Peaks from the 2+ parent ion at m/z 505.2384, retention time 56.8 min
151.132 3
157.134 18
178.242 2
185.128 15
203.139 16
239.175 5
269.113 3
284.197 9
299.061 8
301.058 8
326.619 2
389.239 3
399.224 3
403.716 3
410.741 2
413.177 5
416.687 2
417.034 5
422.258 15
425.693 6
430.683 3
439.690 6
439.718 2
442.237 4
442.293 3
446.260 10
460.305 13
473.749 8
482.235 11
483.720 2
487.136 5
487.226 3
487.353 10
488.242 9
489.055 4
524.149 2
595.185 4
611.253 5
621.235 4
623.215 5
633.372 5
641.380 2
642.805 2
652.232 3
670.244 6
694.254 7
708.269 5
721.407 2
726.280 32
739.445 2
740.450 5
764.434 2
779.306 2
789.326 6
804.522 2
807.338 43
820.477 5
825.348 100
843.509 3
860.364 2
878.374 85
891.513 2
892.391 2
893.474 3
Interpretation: ALVSCAM(+15.99)DLA
Chance of being right: 90%
Not ruled out: -
Modified residues: oxidation on M7 | Formula: C41H72N10O15S2 | Theoretical neutral mass: 1008.4620 Da | Precursor mass error: +0.2 ppm | Backbone bonds with an ion: 3 of 9 | Protein match: Chloride channel protein ClC-Kb (CLCNKB, P51801) | Species: Homo sapiens | Order not shown by the fragments: A1-L2, S4-D8, L9-A10
Ion assignments:
- a2, 157.134
- b2, 185.128
- y2, 203.139
- b3, 284.197
- y6-18, 621.235
- y7-18, 708.269
- y7, 726.280
- b8-18, 789.326
- b8, 807.338
- y8, 825.348

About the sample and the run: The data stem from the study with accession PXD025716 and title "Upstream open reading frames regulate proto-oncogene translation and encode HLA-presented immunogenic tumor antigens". Sample source (organism): Homo sapiens. The sample: material: CD34-enriched hematopoietic progenitor cells from mobilized blood; clinical group: benign (no hematological malignancy); extract: HLA class I peptides (W6/32 immunoaffinity); method: nano-LC-MS/MS, Orbitrap Fusion Lumos, CID, positive. Was there a digestion step? No, the peptides were measured without protease treatment. The method of fragmentation was CID.